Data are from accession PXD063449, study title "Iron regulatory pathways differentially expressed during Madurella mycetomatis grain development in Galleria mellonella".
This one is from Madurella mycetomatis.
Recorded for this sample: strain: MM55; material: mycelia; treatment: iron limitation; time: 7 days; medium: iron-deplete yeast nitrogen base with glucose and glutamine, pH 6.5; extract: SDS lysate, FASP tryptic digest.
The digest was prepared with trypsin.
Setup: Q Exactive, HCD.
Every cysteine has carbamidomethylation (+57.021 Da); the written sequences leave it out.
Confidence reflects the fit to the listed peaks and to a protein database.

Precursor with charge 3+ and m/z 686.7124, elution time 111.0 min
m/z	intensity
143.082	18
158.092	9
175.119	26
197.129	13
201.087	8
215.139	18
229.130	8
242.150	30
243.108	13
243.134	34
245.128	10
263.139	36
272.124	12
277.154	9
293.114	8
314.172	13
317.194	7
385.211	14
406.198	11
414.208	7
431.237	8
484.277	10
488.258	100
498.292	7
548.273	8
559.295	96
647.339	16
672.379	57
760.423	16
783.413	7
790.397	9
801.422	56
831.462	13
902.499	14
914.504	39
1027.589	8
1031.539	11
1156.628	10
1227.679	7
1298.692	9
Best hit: AAVLEYLAAEILELAGNAAR
Reliability: near certain
Modifications: none
Mass error: -0.2 ppm
Matched intensity: 89%
Bond coverage: 16 of 19
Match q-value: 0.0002
Protein: Histone H2A (MMYC01_207310, A0A175VTM6)
Position in protein: 55-74
Taxon: Madurella mycetomatis
Neutral mass: 2057.115 Da
Termini: one end was not made by the enzyme
Order not fixed by the main ion series: L4-E5
Fragment annotation: b2 (143.082); y1-NH3 (158.092); y1 (175.119); int(AE) (201.087); int(LE-CO) (215.139); y2-NH3 (229.130); b3 (242.150); int(AGN) (243.108); int(LE) (243.134); int(AAE) (272.124); int(YL) (277.154); int(EY) (293.114); int(AEI) (314.172); y3 (317.194); int(LAAE) (385.211); int(LEY) (406.198); y4-NH3 (414.208); y4 (431.237); b5 (484.277); y5 (488.258); y6 (559.295); b6 (647.339); y7 (672.379); b7 (760.423); y8-H2O (783.413); y8 (801.422); b8 (831.462); b9 (902.499); y9 (914.504); y10 (1027.589); b10 (1031.539); y11 (1156.628); y12 (1227.679)